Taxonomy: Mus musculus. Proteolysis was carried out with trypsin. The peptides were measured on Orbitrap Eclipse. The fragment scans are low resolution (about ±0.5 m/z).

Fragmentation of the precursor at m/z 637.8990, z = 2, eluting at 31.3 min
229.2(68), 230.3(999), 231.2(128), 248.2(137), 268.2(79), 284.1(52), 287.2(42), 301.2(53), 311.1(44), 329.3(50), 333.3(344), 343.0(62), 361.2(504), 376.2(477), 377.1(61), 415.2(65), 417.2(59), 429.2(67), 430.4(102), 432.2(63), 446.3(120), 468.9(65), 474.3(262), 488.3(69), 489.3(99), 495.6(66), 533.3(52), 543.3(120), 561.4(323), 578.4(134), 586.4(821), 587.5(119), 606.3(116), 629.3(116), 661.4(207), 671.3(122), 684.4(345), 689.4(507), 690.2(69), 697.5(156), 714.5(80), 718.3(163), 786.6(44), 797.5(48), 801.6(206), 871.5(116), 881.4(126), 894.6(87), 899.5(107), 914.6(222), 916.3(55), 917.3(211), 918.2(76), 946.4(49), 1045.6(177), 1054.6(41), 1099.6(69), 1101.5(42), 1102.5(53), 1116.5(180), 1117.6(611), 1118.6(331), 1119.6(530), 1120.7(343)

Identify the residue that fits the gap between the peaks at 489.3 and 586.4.
The spacing of 97.1 matches proline (P), whose residue mass is 97.1.

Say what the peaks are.
376.2: y1 | 489.3: y2 | 586.4: y3 | 714.5: y4 | 801.6: y5 | 914.6: y6 | 361.2: b1 | 474.3: b2 | 561.4: b3 | 689.4: b4 | 786.6: b5 | 899.5: b6 | 697.5: y4-NH3 | 543.3: b3-H2O | 671.3: b4-H2O | 333.3: a1 | 446.3: a2 | 533.3: a3 | 661.4: a4 | 377.1: y1 isotope | 587.5: y3 isotope | 690.2: b4 isotope

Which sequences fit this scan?
(tmt)-MLSQPLK(tmt)
Confidence: 99%

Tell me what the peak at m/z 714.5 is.
The peak at m/z 714.5 belongs to y4, i.e. the last 4 residues (QPLK), charge 1+.

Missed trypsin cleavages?
Zero missed sites.

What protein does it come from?
Serine hydroxymethyltransferase, cytosolic (Shmt1, P50431), residues 15 to 21.